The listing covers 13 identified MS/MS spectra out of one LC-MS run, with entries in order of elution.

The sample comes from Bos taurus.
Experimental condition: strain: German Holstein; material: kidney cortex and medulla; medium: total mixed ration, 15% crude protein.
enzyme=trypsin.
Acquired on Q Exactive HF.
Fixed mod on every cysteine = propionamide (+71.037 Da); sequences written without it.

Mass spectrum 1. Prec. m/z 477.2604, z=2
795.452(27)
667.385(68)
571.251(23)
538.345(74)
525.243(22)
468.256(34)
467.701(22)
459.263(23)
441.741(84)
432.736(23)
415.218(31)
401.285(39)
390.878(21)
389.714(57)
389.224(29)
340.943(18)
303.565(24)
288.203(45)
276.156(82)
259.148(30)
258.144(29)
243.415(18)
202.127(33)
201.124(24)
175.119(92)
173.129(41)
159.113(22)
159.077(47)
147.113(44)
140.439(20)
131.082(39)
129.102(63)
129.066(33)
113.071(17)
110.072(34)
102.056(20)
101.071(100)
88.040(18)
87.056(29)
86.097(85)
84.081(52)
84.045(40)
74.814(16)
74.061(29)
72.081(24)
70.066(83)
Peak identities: y1 +R = 175.12, y2 +L = 288.20, y3 +L = 401.29, y4 +H = 538.35, y5 +E = 667.39, y6 +Q = 795.45, y7^2 +S = 441.74, b2 +AS = 159.08, y6-H2O^2 = 389.22, y6-NH3^2 = 389.71, y7-H2O^2 = 432.74, a2 = 131.08, parent-H2O^2 = 468.26, imm(E-H2O) = 84.05, imm(L/I) = 86.10, imm(Q) = 101.07, imm(E) = 102.06, imm(H) = 110.07
Potential peptides:
#1 ASQEHLLR [firm, 99%]

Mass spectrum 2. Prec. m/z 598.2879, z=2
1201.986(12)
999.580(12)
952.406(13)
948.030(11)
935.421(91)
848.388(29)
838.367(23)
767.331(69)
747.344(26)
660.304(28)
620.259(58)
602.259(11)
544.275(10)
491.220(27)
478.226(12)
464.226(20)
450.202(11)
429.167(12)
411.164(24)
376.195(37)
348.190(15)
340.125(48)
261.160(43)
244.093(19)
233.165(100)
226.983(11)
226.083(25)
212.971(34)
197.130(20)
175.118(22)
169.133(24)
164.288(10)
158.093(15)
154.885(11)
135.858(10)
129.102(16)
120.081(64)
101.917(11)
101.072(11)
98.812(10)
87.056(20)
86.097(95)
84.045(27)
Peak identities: y1 +R = 175.12, y6 = 660.30, y7 +S = 747.34, y8 +T = 848.39, y9 +S = 935.42, b2 +IF = 261.16, b3 +S = 348.19, y1-NH3 = 158.09, a2 = 233.17, imm(E-H2O) = 84.05, imm(L/I) = 86.10, imm(N) = 87.06, imm(Q) = 101.07, imm(F) = 120.08
Potential peptides:
#1 IFSTSNGGQER [firm, 99%]
Looks chimeric with: ENNAFEDGGSR, 2+, precursor 598.25. Ions: b2 = 244.09, y4 = 376.20, y5 = 491.22, y6 = 620.26, y7 = 767.33, y8 = 838.37, y9 = 952.41

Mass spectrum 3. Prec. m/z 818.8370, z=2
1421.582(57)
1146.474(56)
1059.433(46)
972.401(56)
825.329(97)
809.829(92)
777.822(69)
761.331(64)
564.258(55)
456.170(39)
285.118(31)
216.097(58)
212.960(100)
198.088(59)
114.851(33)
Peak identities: y6 = 564.26, y9 +GGM(+15.99) = 825.33, y10 +F = 972.40, y11 +S = 1059.43, y12 +S = 1146.47, y15 +SST = 1421.58, b2 +QS = 216.10, y9-CH4SO = 761.33, b2-H2O = 198.09, b3-H2O = 285.12, parent-H2O^2 = 809.83
Potential peptides:
#1 QSSSTSSFGGM(+15.99)GGGSMR [good, 85%]

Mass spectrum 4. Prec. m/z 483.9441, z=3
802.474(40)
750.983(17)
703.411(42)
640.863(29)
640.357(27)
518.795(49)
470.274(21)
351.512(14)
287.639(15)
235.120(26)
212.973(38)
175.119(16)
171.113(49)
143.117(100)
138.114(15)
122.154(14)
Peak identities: y1 +R = 175.12, y7 = 703.41, y8 +V = 802.47, y9^2 +H = 470.27, y10^2 +P = 518.80, y13^2 +VGS = 640.36, b2 +AV = 171.11, a2 = 143.12, internal-PH = 235.12, y13^2 isotope = 640.86
Potential peptides:
#1 AVVGSPHVSTAAVVR [good, 90%]

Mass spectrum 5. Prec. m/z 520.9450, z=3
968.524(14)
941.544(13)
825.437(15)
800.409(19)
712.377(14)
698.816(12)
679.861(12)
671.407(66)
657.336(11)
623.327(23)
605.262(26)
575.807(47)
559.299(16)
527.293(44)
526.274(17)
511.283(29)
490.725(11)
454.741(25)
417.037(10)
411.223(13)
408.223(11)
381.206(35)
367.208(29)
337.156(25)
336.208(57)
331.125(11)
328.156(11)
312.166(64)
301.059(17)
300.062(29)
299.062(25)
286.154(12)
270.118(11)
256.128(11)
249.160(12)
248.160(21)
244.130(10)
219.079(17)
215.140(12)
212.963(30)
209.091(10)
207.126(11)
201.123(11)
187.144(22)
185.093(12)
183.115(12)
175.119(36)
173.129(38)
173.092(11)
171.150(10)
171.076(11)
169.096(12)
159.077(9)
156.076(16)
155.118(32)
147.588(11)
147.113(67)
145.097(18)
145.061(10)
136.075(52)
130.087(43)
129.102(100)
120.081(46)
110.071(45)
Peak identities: y1 +K = 147.11, y2 +T = 248.16, y3 +Y = 411.22, b2 +RE = 286.15, b4 +IQ = 527.29, b6^2 +PH = 381.21, b7^2 +F = 454.74, b8^2 +L = 511.28, b9^2 +E = 575.81, b10^2 +Y = 657.34, y1-H2O = 129.10, y1-NH3 = 130.09, imm(H) = 110.07, imm(F) = 120.08, imm(Y) = 136.08
Potential peptides:
#1 REIQPHFLEYTK [firm, 99%]

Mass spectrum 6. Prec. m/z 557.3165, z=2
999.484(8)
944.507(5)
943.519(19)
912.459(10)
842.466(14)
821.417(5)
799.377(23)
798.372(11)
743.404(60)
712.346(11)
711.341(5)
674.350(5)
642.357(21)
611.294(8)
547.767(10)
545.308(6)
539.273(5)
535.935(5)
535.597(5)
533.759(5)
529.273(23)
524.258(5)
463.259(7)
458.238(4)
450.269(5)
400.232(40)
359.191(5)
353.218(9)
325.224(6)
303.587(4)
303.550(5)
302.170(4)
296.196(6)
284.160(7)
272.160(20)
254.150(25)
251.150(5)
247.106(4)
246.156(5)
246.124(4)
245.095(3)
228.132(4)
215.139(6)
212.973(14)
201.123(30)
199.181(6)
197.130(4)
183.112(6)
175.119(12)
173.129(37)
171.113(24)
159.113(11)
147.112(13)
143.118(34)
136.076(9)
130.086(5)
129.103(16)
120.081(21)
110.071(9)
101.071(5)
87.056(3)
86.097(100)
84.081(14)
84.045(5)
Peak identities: y1 +R = 175.12, y4 +PAG = 400.23, y5 +E = 529.27, y6 +L = 642.36, y7 +T = 743.40, y8 +V = 842.47, y9 +T = 943.52, b2 +VA = 171.11, b3 +T = 272.16, y9-H2O^2 = 463.26, b3-H2O = 254.15, b4-H2O = 353.22, a2 = 143.12, internal-TV-CO = 173.13, internal-TV-H2O = 183.11, internal-TL-H2O = 197.13, internal-TV = 201.12, internal-TL = 215.14, internal-TVT-H2O = 284.16, internal-TVT = 302.17, imm(E-H2O) = 84.05, imm(L/I) = 86.10
Potential peptides:
#1 VATVTLEPAGR [firm, 99%]

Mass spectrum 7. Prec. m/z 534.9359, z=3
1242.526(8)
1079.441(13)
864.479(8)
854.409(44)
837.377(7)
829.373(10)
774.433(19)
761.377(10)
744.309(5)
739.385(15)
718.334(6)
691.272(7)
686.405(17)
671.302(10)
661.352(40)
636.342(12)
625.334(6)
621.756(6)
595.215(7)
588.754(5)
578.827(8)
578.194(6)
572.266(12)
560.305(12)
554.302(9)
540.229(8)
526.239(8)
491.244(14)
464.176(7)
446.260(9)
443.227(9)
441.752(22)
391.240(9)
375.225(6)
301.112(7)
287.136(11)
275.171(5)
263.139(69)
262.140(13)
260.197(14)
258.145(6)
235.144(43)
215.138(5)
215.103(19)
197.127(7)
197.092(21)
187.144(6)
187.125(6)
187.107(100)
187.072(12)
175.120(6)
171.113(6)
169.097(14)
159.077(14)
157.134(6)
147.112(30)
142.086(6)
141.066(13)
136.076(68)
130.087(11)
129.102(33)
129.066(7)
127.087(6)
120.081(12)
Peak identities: y1 +K = 147.11, y2 +D = 262.14, y3 +I = 375.23, y4 +A = 446.26, y5 +N = 560.31, y6 +T = 661.35, y7 +I = 774.43, b2 +LG = 171.11, b5 +GSQ = 443.23, b6 +E = 572.27, b8 +EQ = 829.37, y1-H2O = 129.10, y1-NH3 = 130.09
Potential peptides:
#1 LGGSQEEQITNAIDK [firm, 99%]
Looks chimeric with: DVDNAYMIK, 2+, precursor 534.75. Ions: b2 = 215.10, y2 = 260.20, y3 = 391.24, y4 = 554.30, y5 = 625.33, y6 = 739.39, y7 = 854.41

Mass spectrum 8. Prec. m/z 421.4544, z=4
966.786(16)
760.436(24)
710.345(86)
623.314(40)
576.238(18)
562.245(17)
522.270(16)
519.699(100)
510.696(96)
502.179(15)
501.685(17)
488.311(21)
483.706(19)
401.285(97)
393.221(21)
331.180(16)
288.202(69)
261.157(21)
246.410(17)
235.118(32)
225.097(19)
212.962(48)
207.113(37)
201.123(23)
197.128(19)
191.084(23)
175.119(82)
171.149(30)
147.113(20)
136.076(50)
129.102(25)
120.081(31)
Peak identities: y1 +R = 175.12, y2 +L = 288.20, y3 +L = 401.29, y6 +DLM = 760.44, b2 +HP = 235.12, b9^2 = 519.70, b10^2 +L = 576.24, b9-H2O^2 = 510.70, internal-SH = 225.10, imm(Y) = 136.08
Potential peptides:
#1 HPGEDYSHDLMLLR [firm, 99%]

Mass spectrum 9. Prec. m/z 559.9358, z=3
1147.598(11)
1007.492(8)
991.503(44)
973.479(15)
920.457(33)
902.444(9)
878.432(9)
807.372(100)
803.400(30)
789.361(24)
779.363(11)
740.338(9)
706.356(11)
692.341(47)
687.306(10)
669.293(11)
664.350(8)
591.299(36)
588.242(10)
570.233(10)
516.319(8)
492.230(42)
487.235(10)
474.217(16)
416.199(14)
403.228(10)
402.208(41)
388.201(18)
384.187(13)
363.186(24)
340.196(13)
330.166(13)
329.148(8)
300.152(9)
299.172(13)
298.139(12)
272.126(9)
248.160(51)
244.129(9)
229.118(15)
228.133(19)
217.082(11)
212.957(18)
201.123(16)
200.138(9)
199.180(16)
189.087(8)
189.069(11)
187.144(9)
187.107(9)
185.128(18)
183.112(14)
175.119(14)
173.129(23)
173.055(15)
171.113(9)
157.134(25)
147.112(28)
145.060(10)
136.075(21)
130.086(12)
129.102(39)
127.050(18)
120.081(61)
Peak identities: y1 +K = 147.11, y2 +T = 248.16, y3 +D = 363.19, y4 +E = 492.23, y5 +V = 591.30, y6 +T = 692.34, y7 +D = 807.37, y8 +I = 920.46, y9 +A = 991.50, y11 +GV = 1147.60, b2 +GD = 173.06, b3 +V = 272.13, b4 +G = 329.15, b7 +MAG = 588.24, b8 +V = 687.31, y1-H2O = 129.10, y1-NH3 = 130.09, y4-H2O = 474.22, y7-H2O = 789.36, y8-H2O = 902.44, y9-H2O = 973.48, b7-H2O = 570.23, b8-H2O = 669.29, b9-H2O = 740.34, a2 = 145.06, a3 = 244.13, internal-AI-CO = 157.13, internal-VA = 171.11, internal-TV-CO = 173.13, internal-TV-H2O = 183.11, internal-AI = 185.13, internal-GM = 189.07, internal-DT-CO = 189.09, internal-TV = 201.12, internal-DT = 217.08, internal-AGV = 228.13, internal-ID = 229.12, internal-AGVA = 299.17, internal-AID = 300.15, internal-IDT = 330.17
Potential peptides:
#1 GDVGMAGVAIDTVEDTK [firm, 99%]

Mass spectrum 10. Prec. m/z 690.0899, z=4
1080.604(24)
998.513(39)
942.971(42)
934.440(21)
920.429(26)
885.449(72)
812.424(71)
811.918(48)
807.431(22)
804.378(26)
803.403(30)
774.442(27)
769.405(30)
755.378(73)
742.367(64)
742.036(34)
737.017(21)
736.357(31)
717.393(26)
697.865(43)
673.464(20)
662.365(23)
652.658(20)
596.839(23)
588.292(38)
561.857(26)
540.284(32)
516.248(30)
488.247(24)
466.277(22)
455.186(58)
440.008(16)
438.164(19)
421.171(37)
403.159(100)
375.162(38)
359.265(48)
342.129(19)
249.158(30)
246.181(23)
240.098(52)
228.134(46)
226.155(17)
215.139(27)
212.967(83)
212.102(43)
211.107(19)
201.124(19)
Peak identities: y3 +YRK = 466.28, y9^2 = 596.84, y11^2 +SD = 697.87, y12^2 +D = 755.38, y13^2 +L = 811.92, y14^2 +F = 885.45, y15^2 +D = 942.97, y18^3 +PNQ = 742.04, b3 +EQY = 421.17, y13-NH3^2 = 803.40, y15-NH3^2 = 934.44, b2-H2O = 240.10, b3-H2O = 403.16, b4-H2O = 516.25, internal-PNQD = 455.19, internal-YIPN = 488.25, y18^3 isotope = 742.37, y13^2 isotope = 812.42
Potential peptides:
#1 EQYIPNQDFLDSDLLEKNEYRK [good, 90%]

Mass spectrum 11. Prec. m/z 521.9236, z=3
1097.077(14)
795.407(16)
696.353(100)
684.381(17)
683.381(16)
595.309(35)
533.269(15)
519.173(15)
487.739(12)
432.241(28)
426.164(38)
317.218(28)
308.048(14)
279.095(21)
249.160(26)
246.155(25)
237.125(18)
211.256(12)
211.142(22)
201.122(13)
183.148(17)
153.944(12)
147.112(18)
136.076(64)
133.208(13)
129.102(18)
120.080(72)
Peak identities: y1 +K = 147.11, y3 +GL = 317.22, y4 +D = 432.24, y5 +Y = 595.31, y6 +T = 696.35, b3 +FDY = 426.16, y1-H2O = 129.10, internal-TV = 201.12, internal-DY = 279.10, imm(F) = 120.08, imm(Y) = 136.08
Potential peptides:
#1 FDYIETVTYDGLK [firm, 99%]

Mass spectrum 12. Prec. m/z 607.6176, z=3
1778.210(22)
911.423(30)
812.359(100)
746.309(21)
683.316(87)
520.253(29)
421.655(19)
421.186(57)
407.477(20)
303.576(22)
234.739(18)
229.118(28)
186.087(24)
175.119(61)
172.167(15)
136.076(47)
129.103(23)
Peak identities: y1 +R = 175.12, y3 +MD = 421.19, y4 +V = 520.25, y5 +Y = 683.32, y6 +E = 812.36, y7 +V = 911.42, b7-NH3 = 746.31, internal-VE = 229.12, imm(Y) = 136.08
Potential peptides:
#1 LM(+15.99)FNSPGFVEYVMDR [good, 90%]

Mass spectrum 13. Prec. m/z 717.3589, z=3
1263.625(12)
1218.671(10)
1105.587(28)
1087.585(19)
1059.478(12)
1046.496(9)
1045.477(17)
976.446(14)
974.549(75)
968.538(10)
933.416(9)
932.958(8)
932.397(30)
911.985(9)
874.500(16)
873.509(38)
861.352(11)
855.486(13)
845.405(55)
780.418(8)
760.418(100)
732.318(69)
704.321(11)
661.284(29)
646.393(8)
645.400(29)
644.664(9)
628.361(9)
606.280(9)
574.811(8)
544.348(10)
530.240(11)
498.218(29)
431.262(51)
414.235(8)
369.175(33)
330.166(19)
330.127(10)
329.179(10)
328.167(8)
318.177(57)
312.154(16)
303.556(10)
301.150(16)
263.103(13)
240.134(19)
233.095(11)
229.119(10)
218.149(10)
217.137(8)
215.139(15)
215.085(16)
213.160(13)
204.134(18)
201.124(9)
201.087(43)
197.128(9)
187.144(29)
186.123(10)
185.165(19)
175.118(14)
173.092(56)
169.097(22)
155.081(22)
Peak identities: y2 +GK = 204.13, y3 +N = 318.18, y4 +I = 431.26, y5 +I = 544.35, y6 +T = 645.40, y7 +D = 760.42, y8 +I = 873.51, y9 +T = 974.55, y10 +M = 1105.59, y11 +L = 1218.67, b2 +AE = 201.09, b4 +PA = 369.18, b8 = 861.35, b9 +A = 932.40, b10 +L = 1045.48, y2-H2O = 186.12, y3-NH3 = 301.15, y4-NH3 = 414.24, y6-NH3 = 628.36, y8-H2O = 855.49, y10-H2O = 1087.59, a2 = 173.09, internal-PA = 169.10, internal-TI-CO = 187.14, internal-TI-H2O = 197.13, internal-ID-CO = 201.12, internal-MT-H2O = 215.09, internal-TI = 215.14, internal-ID = 229.12, internal-MT = 233.10, internal-PAA = 240.13, internal-TID-H2O = 312.15, internal-AEE = 330.13, internal-TID = 330.17, internal-PAAEE = 498.22, internal-PAAEEY = 661.28
Potential peptides:
#1 AEPAAEEYALMTIDTIINGK [firm, 99%]